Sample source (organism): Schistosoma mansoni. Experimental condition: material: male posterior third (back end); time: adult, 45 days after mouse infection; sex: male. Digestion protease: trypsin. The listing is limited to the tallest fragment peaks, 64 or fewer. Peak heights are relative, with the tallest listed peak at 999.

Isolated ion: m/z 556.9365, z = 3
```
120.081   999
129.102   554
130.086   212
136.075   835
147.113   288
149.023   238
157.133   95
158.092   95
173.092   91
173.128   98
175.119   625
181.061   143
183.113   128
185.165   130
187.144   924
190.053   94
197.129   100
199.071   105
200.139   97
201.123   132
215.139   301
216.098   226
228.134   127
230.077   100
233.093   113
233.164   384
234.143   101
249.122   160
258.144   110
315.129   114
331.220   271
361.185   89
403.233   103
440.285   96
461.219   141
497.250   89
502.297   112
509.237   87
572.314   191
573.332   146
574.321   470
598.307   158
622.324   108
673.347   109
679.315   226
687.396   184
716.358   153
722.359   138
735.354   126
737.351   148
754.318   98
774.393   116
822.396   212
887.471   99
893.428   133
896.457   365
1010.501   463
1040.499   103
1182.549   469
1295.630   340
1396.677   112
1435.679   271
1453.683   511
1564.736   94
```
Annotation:
| m/z | ion |
|---|---|
| 175.12 | y1 |
| 331.22 | y2 |
| 896.46 | y7 |
| 1010.50 | y8 |
| 1182.55 | y10 |
| 1295.63 | y11 |
| 1396.68 | y12 |
| 216.10 | b2 |
| 158.09 | y1-NH3 |
| 679.32 | y5-NH3 |
| 1435.68 | y13-H2O |
| 1564.74 | y14-NH3 |
| 199.07 | b2-NH3 |
| 136.08 | Imm-Y |
Putative IDs:
1) SQGTLGN[Deamidated]NSIYSDRR	likely
2) SQGTLGNN[Deamidated]SIYSDRR	unlikely
Localization is not certain.
From protein: DUF3800 domain-containing protein (G4LX23)
Protein positions: 268-282
Organism: Schistosoma mansoni
Measured neutral mass: 1667.788 Da